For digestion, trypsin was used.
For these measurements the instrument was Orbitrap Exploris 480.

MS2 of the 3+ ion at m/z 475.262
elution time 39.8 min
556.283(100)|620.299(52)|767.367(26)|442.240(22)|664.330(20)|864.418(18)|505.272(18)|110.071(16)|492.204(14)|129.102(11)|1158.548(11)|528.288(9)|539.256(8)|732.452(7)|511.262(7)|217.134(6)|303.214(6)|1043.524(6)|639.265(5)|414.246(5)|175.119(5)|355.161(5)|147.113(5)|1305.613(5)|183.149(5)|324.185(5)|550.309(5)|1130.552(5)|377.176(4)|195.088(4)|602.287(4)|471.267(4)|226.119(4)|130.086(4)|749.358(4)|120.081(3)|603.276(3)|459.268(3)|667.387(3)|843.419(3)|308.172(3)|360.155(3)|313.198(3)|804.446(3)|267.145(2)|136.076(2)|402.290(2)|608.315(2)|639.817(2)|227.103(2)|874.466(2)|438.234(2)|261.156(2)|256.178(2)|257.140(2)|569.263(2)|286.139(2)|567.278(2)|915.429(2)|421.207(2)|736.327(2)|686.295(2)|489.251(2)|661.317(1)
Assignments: {"147.113": "y(1)", "438.234": "y(3)", "567.278": "y(4)", "664.330": "y(5)", "874.466": "y(7)", "195.088": "b(2)", "308.172": "b(3)", "550.309": "b(5)", "324.185": "b(6)++", "129.102": "y(1)-H2O", "130.086": "y(1)-NH3", "421.207": "y(3)-NH3", "267.145": "b(5)-NH3++", "110.071": "H immonium", "136.076": "Y immonium"}
Match: HGLNKPIPEQYK
Posterior probability: 90%
Mods: none | Formula: C65H102N18O18 | Monoisotopic mass: 1422.7619 Da | Matched intensity: 17% | Cleavages seen: 8 of 11
Probable second peptide in the scan: RVGENPFDSDRK/3 at m/z 473.91, with b(2) 256.178, y(2) 303.214, b(3) 313.198, b(4) 442.240, y(4) 505.272, b(5) 556.283, y(5) 620.299, y(6) 767.367, y(7) 864.418, b(8) 915.429